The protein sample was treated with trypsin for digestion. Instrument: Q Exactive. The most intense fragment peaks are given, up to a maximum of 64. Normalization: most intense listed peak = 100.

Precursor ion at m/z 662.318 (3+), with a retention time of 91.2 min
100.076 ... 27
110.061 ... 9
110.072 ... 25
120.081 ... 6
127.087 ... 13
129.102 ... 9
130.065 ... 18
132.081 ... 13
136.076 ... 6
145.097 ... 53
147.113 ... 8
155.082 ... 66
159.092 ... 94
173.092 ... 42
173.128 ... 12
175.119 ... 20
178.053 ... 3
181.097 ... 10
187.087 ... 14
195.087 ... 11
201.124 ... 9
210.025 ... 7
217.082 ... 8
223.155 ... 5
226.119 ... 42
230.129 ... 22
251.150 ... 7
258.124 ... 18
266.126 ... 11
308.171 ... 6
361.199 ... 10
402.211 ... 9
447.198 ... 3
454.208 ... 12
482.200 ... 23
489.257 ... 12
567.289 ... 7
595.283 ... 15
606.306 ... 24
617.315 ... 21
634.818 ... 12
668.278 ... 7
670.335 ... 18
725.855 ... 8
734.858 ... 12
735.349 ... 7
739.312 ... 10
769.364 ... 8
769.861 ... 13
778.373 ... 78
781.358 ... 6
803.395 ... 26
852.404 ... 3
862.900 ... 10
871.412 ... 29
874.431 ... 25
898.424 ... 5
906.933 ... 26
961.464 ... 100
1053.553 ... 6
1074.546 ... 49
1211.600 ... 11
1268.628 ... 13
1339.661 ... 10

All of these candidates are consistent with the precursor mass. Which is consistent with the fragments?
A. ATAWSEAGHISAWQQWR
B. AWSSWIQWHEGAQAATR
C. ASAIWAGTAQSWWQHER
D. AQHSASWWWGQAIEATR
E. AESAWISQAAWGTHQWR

Answer: A
Totals of matched b and y ions: 19 for A, 4 for B, 1 for C, 1 for D and 3 for E.

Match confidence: 99%
Peak identities:
110.072: immonium H
145.097: a2
155.082: b2-H2O
159.092: immonium W
173.092: b2
173.128: int. IS-CO
175.119: y1
195.087: int. GH
201.124: int. IS
217.082: int. SE
223.155: int. HI-CO
226.119: b3-H2O
230.129: int. AW-CO
251.150: int. HI
258.124: int. AW
266.126: int. AGH
308.171: int. GHI
361.199: y2
447.198: b9-H2O^2+
489.257: y3
606.306: y9^2+
617.315: y4
634.818: y10^2+
670.335: y11^2+
725.855: y12-H2O^2+
734.858: y12^2+
769.364: y13-H2O^2+
769.861: y13-NH3^2+
778.373: y13^2+
803.395: y5
862.900: y14-NH3^2+
871.412: y14^2+
874.431: y6
898.424: y15-NH3^2+
906.933: y15^2+
961.464: y7
1074.546: y8
1211.600: y9
1268.628: y10
1339.661: y11